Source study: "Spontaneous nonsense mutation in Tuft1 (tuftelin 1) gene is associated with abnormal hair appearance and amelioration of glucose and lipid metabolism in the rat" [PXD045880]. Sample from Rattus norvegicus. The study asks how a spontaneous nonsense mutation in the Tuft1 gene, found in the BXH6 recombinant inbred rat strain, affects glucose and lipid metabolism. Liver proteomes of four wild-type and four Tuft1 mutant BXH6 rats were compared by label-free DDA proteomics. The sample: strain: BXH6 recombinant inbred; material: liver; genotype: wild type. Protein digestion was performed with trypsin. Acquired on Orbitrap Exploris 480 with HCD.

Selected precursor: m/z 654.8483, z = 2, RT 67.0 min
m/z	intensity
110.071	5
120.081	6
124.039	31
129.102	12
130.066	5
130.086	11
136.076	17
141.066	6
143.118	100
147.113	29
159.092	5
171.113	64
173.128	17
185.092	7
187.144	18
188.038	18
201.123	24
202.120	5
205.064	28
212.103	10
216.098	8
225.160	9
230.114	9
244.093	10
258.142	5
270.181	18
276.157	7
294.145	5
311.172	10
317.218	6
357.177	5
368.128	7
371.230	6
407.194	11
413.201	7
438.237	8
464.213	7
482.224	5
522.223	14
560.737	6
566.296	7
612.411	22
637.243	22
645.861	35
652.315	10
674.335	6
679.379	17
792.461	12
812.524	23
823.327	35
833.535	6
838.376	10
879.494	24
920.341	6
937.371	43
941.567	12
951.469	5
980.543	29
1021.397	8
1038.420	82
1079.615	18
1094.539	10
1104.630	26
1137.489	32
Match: GM[+15.9949]YESLPVVAVK
Confidence: confident, 99%
Chemical formula: C59H97N13O18S
Error: +1.9 ppm
Bond coverage: 6 of 11
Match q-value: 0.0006
Precursor neutral mass: 1307.682 Da
Order not shown by the fragments: G1-M2, S5-L6, P7-V9, A10-V11
Fragment ions: 129.102: y1-H2O | 130.086: y1-NH3 | 136.076: immonium Y | 141.066: b2-CH4SO | 147.113: y1 | 205.064: b2 | 317.218: y3 | 368.128: b3 | 612.411: y6 | 812.524: y8 | 941.567: y9 | 1104.630: y10
Looks chimeric with: QTVTSLLQAGYK, charge 2, m/z 654.86; its peaks: 230.114: b2 | 438.237: y4 | 566.296: y5 | 679.379: y6 | 792.461: y7 | 879.494: y8 | 980.543: y9 | 1079.615: y10